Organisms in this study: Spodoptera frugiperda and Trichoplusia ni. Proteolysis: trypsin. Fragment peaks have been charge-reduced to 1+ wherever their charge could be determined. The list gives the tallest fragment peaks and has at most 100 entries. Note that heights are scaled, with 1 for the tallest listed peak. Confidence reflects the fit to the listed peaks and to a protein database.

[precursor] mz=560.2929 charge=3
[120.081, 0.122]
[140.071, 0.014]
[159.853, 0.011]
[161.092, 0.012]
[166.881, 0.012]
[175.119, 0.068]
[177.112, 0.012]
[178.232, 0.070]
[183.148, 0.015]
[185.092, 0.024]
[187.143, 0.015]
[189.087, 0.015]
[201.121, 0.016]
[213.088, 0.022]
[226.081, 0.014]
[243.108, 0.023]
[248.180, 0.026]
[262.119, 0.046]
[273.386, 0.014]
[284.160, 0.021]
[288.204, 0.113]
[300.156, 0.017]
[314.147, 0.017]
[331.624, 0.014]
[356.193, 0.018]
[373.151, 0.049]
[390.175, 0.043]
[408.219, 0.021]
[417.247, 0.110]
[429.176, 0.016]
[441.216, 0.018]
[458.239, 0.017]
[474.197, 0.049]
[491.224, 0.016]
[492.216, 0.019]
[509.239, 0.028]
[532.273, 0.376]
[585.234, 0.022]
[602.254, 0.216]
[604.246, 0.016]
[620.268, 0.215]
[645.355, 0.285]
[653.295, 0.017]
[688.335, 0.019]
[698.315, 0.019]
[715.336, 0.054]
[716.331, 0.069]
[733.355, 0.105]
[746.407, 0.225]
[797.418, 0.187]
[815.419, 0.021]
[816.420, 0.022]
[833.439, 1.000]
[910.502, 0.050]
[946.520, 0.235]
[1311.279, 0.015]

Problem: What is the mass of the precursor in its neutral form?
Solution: 1677.857 Da, the result of (m/z minus 1.00728) times 3.

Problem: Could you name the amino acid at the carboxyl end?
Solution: The residue is arginine (R).

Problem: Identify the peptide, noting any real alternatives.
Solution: ETFNQLISTLDEIR (confidence 0.99)

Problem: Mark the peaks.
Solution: 120.081 [F immonium], 161.092 [internal ST-CO], 175.119 [y1], 189.087 [internal ST], 213.088 [b2-H2O], 243.108 [internal NQ], 262.119 [internal FN], 288.204 [y2], 356.193 [internal NQL], 390.175 [internal FNQ], 408.219 [y7-H2O²⁺], 417.247 [y3], 474.197 [b4-H2O], 491.224 [internal TFNQ], 492.216 [b4], 532.273 [y4], 602.254 [b5-H2O], 620.268 [b5], 645.355 [y5], 715.336 [b6-H2O], 716.331 [b6-NH3], 733.355 [b6], 746.407 [y6], 815.419 [y7-H2O], 816.420 [y7-NH3], 833.439 [y7], 946.520 [y8]

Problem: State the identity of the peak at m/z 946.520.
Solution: m/z 946.520 is identified as y8, representing the last 8 residues (ISTLDEIR), charge 1+.

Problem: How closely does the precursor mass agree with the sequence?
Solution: Computed m/z 560.2931, giving -0.3 ppm error.